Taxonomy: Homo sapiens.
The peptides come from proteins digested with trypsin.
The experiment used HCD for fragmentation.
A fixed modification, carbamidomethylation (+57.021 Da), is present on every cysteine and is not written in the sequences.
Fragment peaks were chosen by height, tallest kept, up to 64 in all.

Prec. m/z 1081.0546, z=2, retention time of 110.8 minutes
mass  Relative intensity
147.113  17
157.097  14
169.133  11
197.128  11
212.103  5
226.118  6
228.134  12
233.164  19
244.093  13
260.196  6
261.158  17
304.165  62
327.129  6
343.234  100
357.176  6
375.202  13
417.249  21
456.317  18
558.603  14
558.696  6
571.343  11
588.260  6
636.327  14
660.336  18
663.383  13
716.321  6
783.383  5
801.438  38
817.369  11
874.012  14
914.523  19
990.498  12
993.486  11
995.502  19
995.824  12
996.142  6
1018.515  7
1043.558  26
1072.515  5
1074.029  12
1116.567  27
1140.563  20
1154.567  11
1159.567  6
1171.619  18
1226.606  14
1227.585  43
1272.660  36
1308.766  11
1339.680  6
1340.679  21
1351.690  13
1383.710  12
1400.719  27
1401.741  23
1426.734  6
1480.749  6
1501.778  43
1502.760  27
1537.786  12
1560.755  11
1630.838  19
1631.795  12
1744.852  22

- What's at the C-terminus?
  K, lysine.

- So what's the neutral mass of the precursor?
  First m/z − 1.00728, then × 2: 2160.095 Da.

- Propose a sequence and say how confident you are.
  [+43.0058]-LFLNETQTQEITEDIPVK
Confidence: firm

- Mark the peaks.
  147.113 y1; 157.097 b1; 169.133 PV-CO internal; 197.128 PV internal; 228.134 LN internal; 233.164 FL-CO internal; 244.093 NE internal; 261.158 FL internal; 304.165 b2; 343.234 y3; 357.176 LNE internal; 375.202 FLN internal; 417.249 b3; 456.317 y4; 571.343 y5; 660.336 b5; 801.438 y7; 914.523 y8; 990.498 b8; 1043.558 y9; 1171.619 y10; 1272.660 y11; 1383.710 y12-NH3; 1400.719 y12; 1501.778 y13; 1630.838 y14; 1744.852 y15